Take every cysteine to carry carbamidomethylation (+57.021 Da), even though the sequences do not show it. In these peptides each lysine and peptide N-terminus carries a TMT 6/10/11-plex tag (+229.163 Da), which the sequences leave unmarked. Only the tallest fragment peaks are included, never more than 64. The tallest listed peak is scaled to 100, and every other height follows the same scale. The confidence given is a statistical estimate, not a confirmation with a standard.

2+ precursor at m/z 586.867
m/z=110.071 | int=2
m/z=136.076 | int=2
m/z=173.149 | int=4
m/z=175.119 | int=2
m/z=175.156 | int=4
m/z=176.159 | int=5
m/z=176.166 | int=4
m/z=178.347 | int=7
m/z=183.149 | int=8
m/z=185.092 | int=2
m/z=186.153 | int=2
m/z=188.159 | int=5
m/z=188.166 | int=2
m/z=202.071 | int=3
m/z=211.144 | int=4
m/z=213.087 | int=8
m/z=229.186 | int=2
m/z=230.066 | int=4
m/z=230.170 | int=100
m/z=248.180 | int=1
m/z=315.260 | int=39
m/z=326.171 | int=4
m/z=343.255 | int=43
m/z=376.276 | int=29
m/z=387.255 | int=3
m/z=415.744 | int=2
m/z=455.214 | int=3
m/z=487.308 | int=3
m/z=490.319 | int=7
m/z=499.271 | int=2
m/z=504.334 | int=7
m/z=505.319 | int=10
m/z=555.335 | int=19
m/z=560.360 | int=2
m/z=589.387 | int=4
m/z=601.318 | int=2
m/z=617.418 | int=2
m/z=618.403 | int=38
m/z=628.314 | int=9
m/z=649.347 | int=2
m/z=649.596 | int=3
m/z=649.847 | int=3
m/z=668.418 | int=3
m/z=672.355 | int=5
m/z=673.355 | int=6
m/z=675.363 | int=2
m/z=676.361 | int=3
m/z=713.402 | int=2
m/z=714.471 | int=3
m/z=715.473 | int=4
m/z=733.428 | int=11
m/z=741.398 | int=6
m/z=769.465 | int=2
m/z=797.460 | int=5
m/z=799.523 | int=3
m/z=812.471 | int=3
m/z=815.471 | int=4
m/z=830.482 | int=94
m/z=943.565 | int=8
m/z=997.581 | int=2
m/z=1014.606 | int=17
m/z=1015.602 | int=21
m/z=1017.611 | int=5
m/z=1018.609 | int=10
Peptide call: LPGWGGK (0.75); anything else (0.25)
Explained peaks:
y6	830.482
b1	343.255
a1	315.260
y1	376.276
y5	733.428
y3	490.319
b6	797.460
y6++	415.744
a6	769.465

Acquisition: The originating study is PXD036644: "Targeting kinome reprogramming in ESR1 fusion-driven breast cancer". The study covers Homo sapiens and Mus musculus. Conditions of this sample: material: patient-derived xenograft tumor; clinical group: ER-positive breast cancer; fraction: 05. For digestion, trypsin was used. Instrument: LTQ Orbitrap, HCD.